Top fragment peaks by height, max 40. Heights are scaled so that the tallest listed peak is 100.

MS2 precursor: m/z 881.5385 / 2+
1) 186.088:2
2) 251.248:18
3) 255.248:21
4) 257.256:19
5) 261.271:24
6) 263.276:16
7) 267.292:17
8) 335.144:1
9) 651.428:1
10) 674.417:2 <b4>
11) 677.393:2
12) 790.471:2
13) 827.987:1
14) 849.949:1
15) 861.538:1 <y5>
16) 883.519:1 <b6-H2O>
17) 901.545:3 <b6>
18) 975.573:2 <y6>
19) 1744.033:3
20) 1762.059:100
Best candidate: [TMTpro]-AQGIINPIEAK[TMTpro] (85%)
Modifications: a TMTpro tag on the N-terminus and a TMTpro tag on K11
Formula: C67[13C]14H138N16[15N]4O22
Calculated mass: 1761.0646 Da
Precursor mass error: -1.2 ppm
Intensity explained: 4%
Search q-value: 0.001
Source protein: Tuftelin-interacting protein 11 (Tfip11, G3HTC0)
Location: 172-182
Species: Cricetulus griseus
Specificity: one end was not made by the enzyme

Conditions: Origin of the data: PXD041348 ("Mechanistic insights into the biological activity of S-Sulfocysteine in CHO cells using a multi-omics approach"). Species: Cricetulus griseus. Sample details: run type: fraction series; strain: CHO-K1 GS; material: cells; extract: tryptic peptides, high pH reversed-phase fraction; fraction: fraction 3. Cleavage enzyme: trypsin. Spectra were acquired on timsTOF Pro.